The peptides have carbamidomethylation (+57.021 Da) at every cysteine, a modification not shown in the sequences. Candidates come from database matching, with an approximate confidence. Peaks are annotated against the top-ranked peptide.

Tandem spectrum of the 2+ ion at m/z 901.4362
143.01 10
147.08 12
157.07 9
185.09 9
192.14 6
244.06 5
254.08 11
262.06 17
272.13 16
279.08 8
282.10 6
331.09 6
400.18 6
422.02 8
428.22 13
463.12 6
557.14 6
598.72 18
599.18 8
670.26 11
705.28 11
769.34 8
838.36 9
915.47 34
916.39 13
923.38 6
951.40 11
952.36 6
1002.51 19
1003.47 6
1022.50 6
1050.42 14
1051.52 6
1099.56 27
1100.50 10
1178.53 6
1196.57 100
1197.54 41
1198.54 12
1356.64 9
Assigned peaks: -
Interpretation: none found

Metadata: The proteins had been digested by trypsin. Fragmentation | HCD. Fragment masses are of low resolution, good to about 0.5 m/z.